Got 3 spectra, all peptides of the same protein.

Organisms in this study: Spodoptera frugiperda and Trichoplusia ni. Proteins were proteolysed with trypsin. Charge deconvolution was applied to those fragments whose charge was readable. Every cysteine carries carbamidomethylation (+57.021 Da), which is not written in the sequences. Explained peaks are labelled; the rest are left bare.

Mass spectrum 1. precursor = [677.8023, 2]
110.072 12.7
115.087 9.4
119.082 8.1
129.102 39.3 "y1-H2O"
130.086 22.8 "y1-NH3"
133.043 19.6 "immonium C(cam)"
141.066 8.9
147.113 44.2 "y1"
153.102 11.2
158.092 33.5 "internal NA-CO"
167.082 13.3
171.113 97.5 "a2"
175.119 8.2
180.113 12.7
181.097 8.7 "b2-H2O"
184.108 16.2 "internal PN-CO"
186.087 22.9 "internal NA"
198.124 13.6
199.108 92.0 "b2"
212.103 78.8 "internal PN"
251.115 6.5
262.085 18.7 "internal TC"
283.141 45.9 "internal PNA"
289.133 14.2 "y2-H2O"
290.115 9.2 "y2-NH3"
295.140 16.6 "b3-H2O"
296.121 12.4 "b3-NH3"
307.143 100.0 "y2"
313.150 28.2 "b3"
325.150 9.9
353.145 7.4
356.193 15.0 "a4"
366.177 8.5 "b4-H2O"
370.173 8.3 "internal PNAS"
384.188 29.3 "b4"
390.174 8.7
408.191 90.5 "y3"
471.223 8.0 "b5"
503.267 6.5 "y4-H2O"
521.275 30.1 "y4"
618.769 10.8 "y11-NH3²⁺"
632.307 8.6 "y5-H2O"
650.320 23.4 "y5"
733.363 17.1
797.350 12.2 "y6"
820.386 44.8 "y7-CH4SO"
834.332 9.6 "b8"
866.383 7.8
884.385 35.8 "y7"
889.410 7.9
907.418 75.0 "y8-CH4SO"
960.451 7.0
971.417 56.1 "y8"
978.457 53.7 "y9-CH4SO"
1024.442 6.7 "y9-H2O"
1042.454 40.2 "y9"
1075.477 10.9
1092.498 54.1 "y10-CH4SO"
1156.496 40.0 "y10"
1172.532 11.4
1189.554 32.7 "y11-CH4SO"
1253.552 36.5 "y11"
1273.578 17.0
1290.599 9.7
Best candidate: TPNASSM[Oxidation]ELTCK - 99%

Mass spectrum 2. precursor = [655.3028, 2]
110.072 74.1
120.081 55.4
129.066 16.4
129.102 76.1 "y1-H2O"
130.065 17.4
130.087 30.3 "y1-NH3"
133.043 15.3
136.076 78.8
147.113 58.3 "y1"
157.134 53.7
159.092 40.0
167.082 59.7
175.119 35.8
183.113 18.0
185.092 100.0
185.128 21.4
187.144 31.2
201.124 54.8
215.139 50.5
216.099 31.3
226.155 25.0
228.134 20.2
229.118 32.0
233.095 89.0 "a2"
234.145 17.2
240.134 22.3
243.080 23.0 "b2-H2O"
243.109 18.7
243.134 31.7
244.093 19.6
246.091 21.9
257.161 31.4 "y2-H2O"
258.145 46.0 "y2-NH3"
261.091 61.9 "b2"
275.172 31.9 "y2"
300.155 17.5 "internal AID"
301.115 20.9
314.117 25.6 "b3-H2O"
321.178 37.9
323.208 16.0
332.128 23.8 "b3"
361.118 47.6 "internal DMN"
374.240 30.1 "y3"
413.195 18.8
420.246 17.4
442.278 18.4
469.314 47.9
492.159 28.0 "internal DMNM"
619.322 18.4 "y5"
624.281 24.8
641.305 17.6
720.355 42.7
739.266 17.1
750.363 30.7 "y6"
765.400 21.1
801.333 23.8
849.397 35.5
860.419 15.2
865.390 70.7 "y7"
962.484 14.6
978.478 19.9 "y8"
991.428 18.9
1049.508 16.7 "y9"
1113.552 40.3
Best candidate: EMAIDMNMVQK - 99%

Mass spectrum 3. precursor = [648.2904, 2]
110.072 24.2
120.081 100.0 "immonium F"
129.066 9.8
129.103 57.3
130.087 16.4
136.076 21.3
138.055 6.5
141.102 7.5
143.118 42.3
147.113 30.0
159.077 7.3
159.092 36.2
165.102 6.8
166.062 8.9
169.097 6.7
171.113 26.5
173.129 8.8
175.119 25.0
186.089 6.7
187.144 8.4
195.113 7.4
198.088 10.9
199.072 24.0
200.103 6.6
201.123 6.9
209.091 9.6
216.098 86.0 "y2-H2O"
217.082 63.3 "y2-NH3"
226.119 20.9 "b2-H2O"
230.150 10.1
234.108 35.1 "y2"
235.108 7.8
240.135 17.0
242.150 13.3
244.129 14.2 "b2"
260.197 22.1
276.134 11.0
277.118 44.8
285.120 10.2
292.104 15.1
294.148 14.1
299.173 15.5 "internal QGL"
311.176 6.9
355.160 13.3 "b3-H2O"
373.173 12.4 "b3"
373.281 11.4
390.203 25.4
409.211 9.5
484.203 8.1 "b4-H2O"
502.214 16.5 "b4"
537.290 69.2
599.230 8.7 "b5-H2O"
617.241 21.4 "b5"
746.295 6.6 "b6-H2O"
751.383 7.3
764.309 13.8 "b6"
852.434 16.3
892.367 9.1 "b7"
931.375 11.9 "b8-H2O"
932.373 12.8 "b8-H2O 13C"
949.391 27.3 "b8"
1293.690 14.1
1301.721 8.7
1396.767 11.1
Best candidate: DKEEDFQGLQS - 99%

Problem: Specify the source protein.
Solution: Probable ATP-dependent RNA helicase spindle-E (LOC118275626, A0A9R0DEC3, Spodoptera frugiperda).

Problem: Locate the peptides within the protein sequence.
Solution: EMAIDMNMVQK (1103-1113), TPNASSMELTCK (1397-1408), DKEEDFQGLQS (1431-1441).

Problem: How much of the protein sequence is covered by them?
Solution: Covered residues: 34/1441 (2%).